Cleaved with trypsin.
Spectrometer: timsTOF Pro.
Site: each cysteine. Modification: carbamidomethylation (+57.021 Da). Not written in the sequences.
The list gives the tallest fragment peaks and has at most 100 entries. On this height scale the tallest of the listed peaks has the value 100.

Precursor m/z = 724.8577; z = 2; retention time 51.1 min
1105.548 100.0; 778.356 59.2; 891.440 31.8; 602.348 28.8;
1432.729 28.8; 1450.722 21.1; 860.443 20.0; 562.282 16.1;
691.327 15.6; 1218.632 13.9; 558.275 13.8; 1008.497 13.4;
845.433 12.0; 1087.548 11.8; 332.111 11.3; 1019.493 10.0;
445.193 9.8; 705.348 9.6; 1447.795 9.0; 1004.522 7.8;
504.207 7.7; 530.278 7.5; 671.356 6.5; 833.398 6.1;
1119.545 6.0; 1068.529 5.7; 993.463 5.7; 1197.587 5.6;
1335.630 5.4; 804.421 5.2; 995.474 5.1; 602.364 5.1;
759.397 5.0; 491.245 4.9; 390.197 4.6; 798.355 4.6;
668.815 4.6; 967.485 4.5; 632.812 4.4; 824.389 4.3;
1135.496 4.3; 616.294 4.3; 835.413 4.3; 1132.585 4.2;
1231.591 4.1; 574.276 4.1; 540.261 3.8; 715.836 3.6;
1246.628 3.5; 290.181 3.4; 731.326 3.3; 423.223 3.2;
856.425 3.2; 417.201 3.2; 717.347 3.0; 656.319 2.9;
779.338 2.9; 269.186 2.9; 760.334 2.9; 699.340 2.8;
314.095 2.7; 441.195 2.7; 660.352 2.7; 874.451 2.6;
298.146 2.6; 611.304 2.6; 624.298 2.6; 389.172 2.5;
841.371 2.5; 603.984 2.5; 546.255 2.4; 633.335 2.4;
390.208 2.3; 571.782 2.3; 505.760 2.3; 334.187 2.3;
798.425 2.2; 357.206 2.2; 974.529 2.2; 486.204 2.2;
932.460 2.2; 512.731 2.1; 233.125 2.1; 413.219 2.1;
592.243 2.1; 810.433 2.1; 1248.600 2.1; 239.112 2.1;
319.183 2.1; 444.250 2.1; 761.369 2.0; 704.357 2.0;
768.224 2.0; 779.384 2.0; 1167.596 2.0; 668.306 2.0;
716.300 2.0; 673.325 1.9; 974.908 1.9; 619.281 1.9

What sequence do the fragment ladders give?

Precursor record: m/z 724.8577 | charge 2+ | neutral mass 1447.701 Da.

Reading from the C-terminal end, the y series starts at water plus a proton (19.018):
y? 390.197: +371.179 = a gap, not read here
y? 491.245: +101.048 = T
y? 562.282: +71.037 = A
y? 691.327: +129.045 = E
y? 778.356: +87.029 = S
y? 891.440: +113.084 = L/I
y? 1004.522: +113.082 = L/I
y? 1119.545: +115.023 = D
y? 1248.600: +129.055 = E
y? 1335.630: +87.030 = S
Subtracting the last y ion from MH+: 113.08 = L/I

b series | from N-terminus | start H+ (1.007):
b? 445.193: +444.186 = a gap, not read here
b? 558.275: +113.082 = L/I
b? 671.356: +113.081 = L/I

Result: LSEDLLSEAT[371.179 Da], incomplete where a mass is shown. L stands for leucine or isoleucine, which have the same mass.

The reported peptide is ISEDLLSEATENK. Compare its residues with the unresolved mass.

371.179: ENK, 371.180 by calculation
Whole peptide: calculated 1447.704 Da, measured 1447.701.

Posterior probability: 0.99
Peak annotations:
SED-H2O internal	314.095
SED internal	332.111
y3	390.197
b4	445.193
y4	491.245
a5	530.278
b5-H2O	540.261
b5	558.275
y5	562.282
y11-NH3++	616.294
b6	671.356
y6	691.327
y7	778.356
y8	891.440
y9	1004.522
y10	1119.545
y11	1248.600
y12	1335.630
Probable second peptide in the scan: DDLPYQDPSASIK/2 at m/z 724.85, with b4 441.195, y6 602.348, y8 845.433, y9 1008.497, y10 1105.548, y11 1218.632